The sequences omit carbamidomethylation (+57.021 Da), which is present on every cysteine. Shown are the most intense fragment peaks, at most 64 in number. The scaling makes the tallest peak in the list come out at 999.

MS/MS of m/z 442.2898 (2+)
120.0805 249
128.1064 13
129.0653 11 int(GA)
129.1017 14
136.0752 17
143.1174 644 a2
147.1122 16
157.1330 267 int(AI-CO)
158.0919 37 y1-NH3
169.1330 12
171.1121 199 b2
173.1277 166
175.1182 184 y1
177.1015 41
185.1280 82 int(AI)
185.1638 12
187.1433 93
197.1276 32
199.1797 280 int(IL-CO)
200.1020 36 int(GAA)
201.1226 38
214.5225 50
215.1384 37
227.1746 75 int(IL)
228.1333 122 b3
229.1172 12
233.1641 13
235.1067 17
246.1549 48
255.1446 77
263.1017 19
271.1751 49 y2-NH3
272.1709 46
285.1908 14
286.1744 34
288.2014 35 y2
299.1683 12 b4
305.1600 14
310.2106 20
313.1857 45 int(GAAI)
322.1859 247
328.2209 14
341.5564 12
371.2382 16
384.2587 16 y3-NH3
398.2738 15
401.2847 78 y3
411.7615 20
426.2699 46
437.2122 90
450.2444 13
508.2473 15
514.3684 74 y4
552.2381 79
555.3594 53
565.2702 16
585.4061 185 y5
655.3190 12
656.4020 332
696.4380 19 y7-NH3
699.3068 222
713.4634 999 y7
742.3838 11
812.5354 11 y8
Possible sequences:
#1 AVGAAILLR, 50%
#2 AVGAALLLR, 50%
Precursor neutral mass: 882.565 Da

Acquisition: The digest was prepared with trypsin. Instrument for these spectra: Q Exactive HF.